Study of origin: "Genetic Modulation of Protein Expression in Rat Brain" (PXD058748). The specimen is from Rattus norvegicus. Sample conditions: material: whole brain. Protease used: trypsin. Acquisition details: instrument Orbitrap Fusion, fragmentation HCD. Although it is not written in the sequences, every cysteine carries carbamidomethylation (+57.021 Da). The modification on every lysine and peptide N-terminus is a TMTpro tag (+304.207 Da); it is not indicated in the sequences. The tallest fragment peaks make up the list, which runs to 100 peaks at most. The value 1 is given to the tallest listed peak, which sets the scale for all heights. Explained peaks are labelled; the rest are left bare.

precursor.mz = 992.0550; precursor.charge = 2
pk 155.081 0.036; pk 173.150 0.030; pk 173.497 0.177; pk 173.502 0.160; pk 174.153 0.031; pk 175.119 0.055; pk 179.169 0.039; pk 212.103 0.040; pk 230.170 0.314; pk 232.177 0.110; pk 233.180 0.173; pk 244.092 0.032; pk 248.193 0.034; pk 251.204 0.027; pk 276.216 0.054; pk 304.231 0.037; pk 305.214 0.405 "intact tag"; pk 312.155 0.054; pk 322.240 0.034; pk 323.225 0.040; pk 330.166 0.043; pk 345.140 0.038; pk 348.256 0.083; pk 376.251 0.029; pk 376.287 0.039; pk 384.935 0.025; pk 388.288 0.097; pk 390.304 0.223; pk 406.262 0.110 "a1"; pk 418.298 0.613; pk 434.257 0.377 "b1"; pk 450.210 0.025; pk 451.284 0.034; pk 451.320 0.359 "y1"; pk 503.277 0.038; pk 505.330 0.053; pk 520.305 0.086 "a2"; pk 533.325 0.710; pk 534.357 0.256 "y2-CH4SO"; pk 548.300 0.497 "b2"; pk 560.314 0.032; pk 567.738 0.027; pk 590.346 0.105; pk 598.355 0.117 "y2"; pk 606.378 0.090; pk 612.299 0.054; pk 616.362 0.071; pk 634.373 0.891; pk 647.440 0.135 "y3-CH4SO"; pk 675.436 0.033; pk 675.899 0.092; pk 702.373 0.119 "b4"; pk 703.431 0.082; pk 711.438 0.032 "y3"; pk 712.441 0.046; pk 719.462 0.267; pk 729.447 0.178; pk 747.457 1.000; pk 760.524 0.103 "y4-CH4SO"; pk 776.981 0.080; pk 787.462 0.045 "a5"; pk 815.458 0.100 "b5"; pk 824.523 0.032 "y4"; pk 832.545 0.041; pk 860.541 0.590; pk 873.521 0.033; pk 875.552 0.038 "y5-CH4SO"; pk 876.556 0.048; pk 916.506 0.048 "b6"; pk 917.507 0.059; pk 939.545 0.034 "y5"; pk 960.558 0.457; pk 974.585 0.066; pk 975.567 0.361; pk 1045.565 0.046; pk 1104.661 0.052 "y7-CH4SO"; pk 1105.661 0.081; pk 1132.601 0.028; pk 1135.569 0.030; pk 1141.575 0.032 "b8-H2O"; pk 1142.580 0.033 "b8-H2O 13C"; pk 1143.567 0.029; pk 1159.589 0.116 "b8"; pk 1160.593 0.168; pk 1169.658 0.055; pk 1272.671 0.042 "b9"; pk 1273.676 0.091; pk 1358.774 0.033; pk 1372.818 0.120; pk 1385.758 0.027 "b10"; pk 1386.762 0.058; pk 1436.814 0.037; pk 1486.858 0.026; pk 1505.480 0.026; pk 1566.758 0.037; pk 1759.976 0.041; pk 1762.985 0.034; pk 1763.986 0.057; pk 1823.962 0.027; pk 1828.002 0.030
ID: ENPGLTQDIIM(ox)K (confidence 99%)
Modifications: oxidation on M11 | Cleavages seen: 10 of 11 | Source protein: Programmed cell death protein 10 (Pdcd10, Q6NX65) | Protein positions: 52-63 | Taxon: Rattus norvegicus | Observed mass: 1982.095 Da